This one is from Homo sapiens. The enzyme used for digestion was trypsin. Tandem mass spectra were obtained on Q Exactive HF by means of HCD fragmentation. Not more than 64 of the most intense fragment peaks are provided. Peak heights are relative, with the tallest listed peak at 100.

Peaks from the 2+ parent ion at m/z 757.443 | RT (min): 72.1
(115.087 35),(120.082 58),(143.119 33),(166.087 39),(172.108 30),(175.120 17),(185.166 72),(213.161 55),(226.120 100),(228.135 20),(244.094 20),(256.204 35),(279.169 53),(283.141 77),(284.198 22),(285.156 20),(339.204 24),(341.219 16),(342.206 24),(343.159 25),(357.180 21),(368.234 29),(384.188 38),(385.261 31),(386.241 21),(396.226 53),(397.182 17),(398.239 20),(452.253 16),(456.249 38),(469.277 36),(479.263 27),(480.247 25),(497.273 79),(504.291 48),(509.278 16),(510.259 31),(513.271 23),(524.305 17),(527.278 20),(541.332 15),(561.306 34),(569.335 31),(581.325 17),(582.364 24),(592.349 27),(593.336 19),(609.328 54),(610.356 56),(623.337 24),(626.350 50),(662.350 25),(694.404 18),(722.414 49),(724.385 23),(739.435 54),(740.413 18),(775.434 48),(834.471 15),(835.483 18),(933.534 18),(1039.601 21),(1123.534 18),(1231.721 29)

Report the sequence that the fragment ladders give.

At charge 2+, a precursor m/z of 757.443 gives a neutral mass of 1512.871 Da.

Take water plus a proton (19.018) as the start and read the y series from the C-terminus:
y1 166.087: +147.069 = F
y2 279.169: +113.082 = L/I
y4 504.291: +225.122 = maybe P + Q; order not shown
y5 561.306: +57.015 = G
y6 662.350: +101.044 = T
y7 775.434: +113.084 = L/I
Delta mass, final y ion to intact peptide (MH+): 738.44 = residues left unassigned

b ladder, read from the N-terminal end, beginning with a proton (1.007):
b2 213.161: +212.154 = maybe L/I + V; order not shown
b3 342.206: +129.045 = E
b4 456.249: +114.043 = N
b5 569.335: +113.086 = L/I
b6 626.350: +57.015 = G
b7 739.435: +113.085 = L/I

So far the sequence reads [gap 212.154]ENLGLLTG[gap 225.122]LF, with masses in place of the unread parts. Each L may be isoleucine.

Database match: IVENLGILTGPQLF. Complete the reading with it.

212.154 = IV (calculated 212.152)
225.122 = PQ (calculated 225.111)
Peptide mass: 1512.855 Da (calculated).

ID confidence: very high, 99%
Fragment annotation: 120.082 F immonium; 166.087 y1; 185.166 a2; 213.161 b2; 279.169 y2; 283.141 internal-GPQ; 284.198 internal-LGI; 285.156 internal-NLG; 339.204 internal-PQL; 342.206 b3; 357.180 internal-ENL; 384.188 internal-TGPQ; 396.226 internal-GPQL; 398.239 internal-NLGI; 456.249 b4; 504.291 y4; 561.306 y5; 569.335 b5; 609.328 b6-NH3; 626.350 b6; 662.350 y6; 722.414 b7-NH3; 739.435 b7; 775.434 y7; 835.483 b8-NH3